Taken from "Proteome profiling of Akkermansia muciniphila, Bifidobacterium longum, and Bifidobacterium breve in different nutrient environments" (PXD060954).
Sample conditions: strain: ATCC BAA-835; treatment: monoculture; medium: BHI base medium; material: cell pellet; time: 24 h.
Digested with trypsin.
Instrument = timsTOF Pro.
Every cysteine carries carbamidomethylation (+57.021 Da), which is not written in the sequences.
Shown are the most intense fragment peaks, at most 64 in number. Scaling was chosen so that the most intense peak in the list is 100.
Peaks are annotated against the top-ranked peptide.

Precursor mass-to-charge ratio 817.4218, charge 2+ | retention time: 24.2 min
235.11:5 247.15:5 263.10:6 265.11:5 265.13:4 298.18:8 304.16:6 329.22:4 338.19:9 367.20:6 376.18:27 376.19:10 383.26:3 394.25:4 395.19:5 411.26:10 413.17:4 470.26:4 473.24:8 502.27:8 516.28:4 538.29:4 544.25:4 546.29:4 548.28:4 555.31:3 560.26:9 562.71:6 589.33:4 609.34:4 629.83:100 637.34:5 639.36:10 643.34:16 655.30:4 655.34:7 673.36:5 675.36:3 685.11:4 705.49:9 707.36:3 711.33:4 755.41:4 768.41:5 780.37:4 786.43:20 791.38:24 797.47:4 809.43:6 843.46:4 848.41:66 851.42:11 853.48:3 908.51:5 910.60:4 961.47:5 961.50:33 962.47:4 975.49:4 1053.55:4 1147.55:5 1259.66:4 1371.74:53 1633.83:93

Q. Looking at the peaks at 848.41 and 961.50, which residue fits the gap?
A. Between the peaks lies a gap of 113.09, matching leucine or isoleucine (L/I), for which the residue mass is 113.08.

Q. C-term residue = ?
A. Arginine, R.

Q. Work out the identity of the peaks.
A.
304.16 → y2 +ER
589.33 → y5 +TLA
791.38 → y7 +SD
848.41 → y8 +G
961.50 → y9 +L
629.83 → y12 2+ +PSL
1371.74 → y13 +L
263.10 → b2 +FD
376.18 → b3 +L
473.24 → b4 +P
560.26 → b5 +S
673.36 → b6 +L
786.43 → b7 +L
843.46 → b8 +G
1259.66 → b12
655.34 → b6-H2O
235.11 → a2
1633.83 → precursor
411.26 → internal LPSL
555.31 → internal PSLLGS

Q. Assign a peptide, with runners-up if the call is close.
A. FDLPSLLGSDTLAER (prob. 0.99)

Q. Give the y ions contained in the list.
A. y2, y5, y7, y8, y9, y12 and y13.